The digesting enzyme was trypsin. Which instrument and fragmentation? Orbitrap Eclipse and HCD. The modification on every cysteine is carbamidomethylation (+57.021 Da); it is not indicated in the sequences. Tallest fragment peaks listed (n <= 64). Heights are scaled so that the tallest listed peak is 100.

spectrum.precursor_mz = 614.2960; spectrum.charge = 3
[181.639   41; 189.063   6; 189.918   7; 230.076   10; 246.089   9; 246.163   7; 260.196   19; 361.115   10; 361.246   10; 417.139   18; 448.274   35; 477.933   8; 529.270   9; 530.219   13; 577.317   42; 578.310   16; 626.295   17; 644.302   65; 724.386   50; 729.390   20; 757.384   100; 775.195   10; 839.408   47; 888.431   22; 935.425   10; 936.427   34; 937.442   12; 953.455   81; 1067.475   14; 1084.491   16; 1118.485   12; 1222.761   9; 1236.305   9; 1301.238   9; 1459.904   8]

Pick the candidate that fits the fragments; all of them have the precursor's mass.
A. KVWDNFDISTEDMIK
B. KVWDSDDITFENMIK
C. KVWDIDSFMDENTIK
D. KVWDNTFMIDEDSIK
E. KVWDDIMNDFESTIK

E. Matching b and y ions: 2 for A, 2 for B, 5 for C, 2 for D and 12 for E.

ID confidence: 99%
Marked peaks:
230.076 int(ND)
246.089 int(MN)
260.196 y_2
361.115 int(MND)
361.246 y_3
417.139 int(WDD)
448.274 y_4
529.270 b_4
530.219 int(WDDI)
577.317 y_5
626.295 b_5-18
644.302 b_5
724.386 y_6
729.390 a_6
757.384 b_6
839.408 y_7
888.431 b_7
936.427 y_8-17
953.455 y_8
1067.475 y_9-17
1084.491 y_9